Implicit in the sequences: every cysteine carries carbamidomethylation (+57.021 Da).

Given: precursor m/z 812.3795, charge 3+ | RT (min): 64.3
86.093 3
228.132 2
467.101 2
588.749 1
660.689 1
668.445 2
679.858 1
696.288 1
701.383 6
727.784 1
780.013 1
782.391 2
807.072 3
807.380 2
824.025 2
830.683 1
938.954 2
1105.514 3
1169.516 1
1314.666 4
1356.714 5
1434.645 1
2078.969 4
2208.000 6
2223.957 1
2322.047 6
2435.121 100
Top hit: INESDYGLTGGIFTEDPSEIQK with a sodium ion in place of a proton (+21.982 Da); the site is not settled
Probability correct: 0.40
Observed mass: 2434.117 Da
Peak assignments:
- 701.383: y6
- 2078.969: y19
- 2208.000: y20 +E
- 2322.047: y21 +N
- 228.132: b2 +IN
- 2435.121: precursor

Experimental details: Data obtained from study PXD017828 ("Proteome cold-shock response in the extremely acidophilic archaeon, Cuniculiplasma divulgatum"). Sample source (organism): Cuniculiplasma divulgatum. Conditions of this sample: strain: S5 (JCM 30642T); material: cells; medium: modified DSMZ medium 88. The protein sample was treated with trypsin for digestion.